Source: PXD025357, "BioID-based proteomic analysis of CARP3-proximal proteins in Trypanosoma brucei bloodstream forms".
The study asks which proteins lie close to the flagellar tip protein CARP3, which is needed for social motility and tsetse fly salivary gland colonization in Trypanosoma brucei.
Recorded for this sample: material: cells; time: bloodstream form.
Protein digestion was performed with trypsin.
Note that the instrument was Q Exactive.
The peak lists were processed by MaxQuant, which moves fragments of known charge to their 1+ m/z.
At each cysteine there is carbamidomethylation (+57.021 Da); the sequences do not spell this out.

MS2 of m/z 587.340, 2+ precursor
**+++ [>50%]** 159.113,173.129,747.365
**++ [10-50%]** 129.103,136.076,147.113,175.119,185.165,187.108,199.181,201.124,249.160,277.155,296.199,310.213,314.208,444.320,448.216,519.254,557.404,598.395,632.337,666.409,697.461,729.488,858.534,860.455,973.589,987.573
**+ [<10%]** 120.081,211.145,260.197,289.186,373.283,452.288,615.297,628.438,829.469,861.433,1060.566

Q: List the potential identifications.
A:
* SVEETALALIK (very high)

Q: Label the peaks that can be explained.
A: y1-H2O = 129.103, y1 = 147.113, a2 = 159.113, b2 = 187.108, y2 = 260.197, y3 = 373.283, y4 = 444.320, y5 = 557.404, y6 = 628.438, y7 = 729.488, y8 = 858.534, y9 = 987.573

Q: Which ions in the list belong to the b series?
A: b2.

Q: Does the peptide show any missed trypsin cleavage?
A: No missed sites.